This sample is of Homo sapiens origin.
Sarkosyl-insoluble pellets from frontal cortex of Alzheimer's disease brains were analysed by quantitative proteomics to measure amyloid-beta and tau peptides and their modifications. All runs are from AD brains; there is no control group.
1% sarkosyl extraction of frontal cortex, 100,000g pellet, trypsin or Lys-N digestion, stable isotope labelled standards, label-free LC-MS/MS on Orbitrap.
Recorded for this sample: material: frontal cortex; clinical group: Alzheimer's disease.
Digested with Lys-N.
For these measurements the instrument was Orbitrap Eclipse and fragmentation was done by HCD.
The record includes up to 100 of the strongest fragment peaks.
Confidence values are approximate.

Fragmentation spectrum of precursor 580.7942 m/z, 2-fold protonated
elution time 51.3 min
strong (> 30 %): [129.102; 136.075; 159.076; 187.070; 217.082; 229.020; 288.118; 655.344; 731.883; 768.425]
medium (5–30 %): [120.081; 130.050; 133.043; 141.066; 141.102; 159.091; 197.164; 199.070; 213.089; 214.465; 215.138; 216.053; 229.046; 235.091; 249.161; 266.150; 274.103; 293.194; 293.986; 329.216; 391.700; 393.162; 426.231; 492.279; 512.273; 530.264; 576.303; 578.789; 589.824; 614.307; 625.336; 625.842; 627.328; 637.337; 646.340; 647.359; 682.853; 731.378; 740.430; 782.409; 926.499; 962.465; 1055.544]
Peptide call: KSIYYITGES
P(correct): 0.99
PTMs: none; Precursor mass error: -1.9 ppm; Backbone bonds with an ion: 6 of 9; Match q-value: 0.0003; Residues whose order the peaks leave open: K1-I3, T7-G8
Peak assignments:
b5 655.344
y2-H2O 217.082
immonium Y 136.075
int. TGE 288.118
b6 768.425
y3-H2O 274.103
b8 926.499
b9 1055.544
b5-H2O 637.337
b7-H2O++ 426.231
a6 740.430
y4 393.162
b4 492.279
b3 329.216
y2 235.091